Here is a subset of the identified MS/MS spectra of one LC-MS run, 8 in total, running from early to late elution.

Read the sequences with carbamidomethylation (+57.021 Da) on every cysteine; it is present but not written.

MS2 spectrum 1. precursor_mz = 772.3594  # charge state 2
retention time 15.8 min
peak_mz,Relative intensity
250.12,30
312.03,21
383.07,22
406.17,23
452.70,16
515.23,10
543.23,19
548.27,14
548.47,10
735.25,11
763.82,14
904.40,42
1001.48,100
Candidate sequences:
1. NYQHPENINTGEK: 0.90
Formula: C65H98N20O24; Matched intensity: 56%; Cleavages seen: 3 of 12; Measured neutral mass: 1542.704 Da
Identified fragments: 548.27 y5, 1001.48 y9, 406.17 b3, 543.23 b4, 250.12 a2

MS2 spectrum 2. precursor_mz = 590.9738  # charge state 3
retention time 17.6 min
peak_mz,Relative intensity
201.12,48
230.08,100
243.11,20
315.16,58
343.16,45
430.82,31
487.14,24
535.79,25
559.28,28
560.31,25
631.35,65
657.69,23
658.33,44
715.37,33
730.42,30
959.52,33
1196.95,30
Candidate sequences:
1. GGDIINNQQTVAGNNKK: 0.90
Formula: C72H123N25O27; Matched intensity: 75%; Cleavages seen: 7 of 16; Measured neutral mass: 1769.900 Da
Identified fragments: 560.31 y5, 631.35 y6, 730.42 y7, 959.52 y9, 658.33 y12^2+, 230.08 b3, 343.16 b4, 535.79 y10-NH3^2+, 315.16 a4, 201.12 int(TV), 243.11 int(NQ)

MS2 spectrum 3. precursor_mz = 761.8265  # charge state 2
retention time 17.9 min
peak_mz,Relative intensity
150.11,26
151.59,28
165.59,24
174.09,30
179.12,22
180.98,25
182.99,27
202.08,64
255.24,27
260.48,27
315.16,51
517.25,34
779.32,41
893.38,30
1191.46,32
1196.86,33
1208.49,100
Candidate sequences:
1. NSISNNNMMNNNR: 0.90
Formula: C56H95N23O23S2; Matched intensity: 61%; Cleavages seen: 5 of 12; Measured neutral mass: 1521.638 Da
Identified fragments: 517.25 y4, 779.32 y6, 893.38 y7, 1208.49 y10, 202.08 b2, 315.16 b3, 1191.46 y10-NH3, 174.09 a2

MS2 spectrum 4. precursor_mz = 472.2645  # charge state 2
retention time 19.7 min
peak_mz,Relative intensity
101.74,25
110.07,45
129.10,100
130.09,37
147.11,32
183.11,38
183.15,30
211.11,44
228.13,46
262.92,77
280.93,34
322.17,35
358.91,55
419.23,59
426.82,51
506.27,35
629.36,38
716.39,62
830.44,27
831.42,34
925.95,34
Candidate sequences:
1. INSPIGTNK: 0.95
Formula: C40H70N12O14; Matched intensity: 48%; Cleavages seen: 5 of 8; Measured neutral mass: 942.514 Da
Identified fragments: 147.11 y1, 419.23 y4, 629.36 y6, 716.39 y7, 830.44 y8, 228.13 b2, 129.10 y1-H2O, 130.09 y1-NH3, 211.11 b2-NH3

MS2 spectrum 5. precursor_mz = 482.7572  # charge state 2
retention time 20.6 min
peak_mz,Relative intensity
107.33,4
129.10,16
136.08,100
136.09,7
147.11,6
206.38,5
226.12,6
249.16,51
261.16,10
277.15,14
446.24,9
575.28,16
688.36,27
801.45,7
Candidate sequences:
1. YLIENANK: 0.99
Formula: C43H69N11O14; Matched intensity: 92%; Cleavages seen: 6 of 7; Measured neutral mass: 963.500 Da
Identified fragments: 147.11 y1, 261.16 y2, 446.24 y4, 575.28 y5, 688.36 y6, 801.45 y7, 277.15 b2, 129.10 y1-H2O, 249.16 a2, 136.08 imm(Y)

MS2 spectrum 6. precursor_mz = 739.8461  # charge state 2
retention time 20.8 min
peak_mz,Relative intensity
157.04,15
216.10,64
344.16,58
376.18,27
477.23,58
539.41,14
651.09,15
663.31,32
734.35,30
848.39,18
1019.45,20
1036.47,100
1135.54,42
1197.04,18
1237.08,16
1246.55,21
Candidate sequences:
1. TNQVSTNAWTNDK: 0.99
Formula: C61H95N19O24; Matched intensity: 86%; Cleavages seen: 8 of 12; Measured neutral mass: 1477.678 Da
Identified fragments: 376.18 y3, 477.23 y4, 663.31 y5, 734.35 y6, 848.39 y7, 1036.47 y9, 1135.54 y10, 216.10 b2, 344.16 b3, 1019.45 y9-NH3, 1246.55 y11-NH3

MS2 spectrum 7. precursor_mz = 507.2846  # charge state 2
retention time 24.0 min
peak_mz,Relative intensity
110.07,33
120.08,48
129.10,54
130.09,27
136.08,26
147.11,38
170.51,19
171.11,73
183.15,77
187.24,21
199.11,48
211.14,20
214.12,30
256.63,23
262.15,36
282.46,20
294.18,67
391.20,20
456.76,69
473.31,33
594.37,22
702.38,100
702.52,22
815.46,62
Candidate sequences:
1. TPINDINVK: 0.95
Formula: C44H76N12O15; Matched intensity: 71%; Cleavages seen: 5 of 8; Measured neutral mass: 1012.555 Da
Identified fragments: 147.11 y1, 473.31 y4, 702.38 y6, 815.46 y7, 456.76 y8^2+, 199.11 b2, 129.10 y1-H2O, 130.09 y1-NH3, 294.18 b3-H2O, 171.11 a2, 183.15 int(PI-CO), 211.14 int(PI), 214.12 int(NV)

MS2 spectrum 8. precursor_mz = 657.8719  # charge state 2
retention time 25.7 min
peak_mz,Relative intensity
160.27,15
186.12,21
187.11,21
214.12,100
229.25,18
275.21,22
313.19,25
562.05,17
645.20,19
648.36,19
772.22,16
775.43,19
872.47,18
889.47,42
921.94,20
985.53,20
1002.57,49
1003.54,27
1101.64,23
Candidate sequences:
1. VNVLNTLNGDKK: 0.90
Formula: C56H99N17O19; Matched intensity: 63%; Cleavages seen: 5 of 11; Measured neutral mass: 1313.729 Da
Identified fragments: 275.21 y2, 775.43 y7, 889.47 y8, 1002.57 y9, 1101.64 y10, 214.12 b2, 313.19 b3, 985.53 y9-NH3, 186.12 a2

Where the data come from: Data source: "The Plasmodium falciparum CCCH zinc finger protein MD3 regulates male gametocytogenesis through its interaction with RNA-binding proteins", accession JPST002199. The enzyme used for digestion was trypsin. Frag. method: HCD.